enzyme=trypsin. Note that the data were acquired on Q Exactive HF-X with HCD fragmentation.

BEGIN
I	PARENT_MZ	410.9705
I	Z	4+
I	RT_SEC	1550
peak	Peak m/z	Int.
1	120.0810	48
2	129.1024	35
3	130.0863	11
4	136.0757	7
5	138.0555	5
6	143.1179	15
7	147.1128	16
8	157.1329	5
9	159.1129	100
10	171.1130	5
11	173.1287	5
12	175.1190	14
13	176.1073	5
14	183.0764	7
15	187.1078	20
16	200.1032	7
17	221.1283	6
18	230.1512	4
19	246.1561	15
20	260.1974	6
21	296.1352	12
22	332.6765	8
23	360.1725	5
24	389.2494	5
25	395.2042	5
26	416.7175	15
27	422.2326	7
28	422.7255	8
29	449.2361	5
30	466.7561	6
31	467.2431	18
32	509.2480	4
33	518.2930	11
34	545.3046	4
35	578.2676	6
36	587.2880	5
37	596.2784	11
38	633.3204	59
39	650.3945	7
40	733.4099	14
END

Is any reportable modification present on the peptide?
No modification to report.

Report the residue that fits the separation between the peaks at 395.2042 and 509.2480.
The gap amounts to 114.0438; the matching residue is asparagine (N) at residue mass 114.0429.

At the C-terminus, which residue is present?
Lysine, written K.

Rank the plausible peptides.
SAHVNSLAQDETKLK
Estimated probability: 99%

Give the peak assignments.
129.1024 y1-H2O | 147.1128 y1 | 733.4099 y6 | 296.1352 b3 | 596.2784 b6 | 130.0863 y1-NH3 | 422.7255 y7-NH3(2+) | 422.2326 y7-H2O(2+) | 578.2676 b6-H2O | 466.7561 y8(2+) | 260.1974 y2 | 395.2042 b4 | 509.2480 b5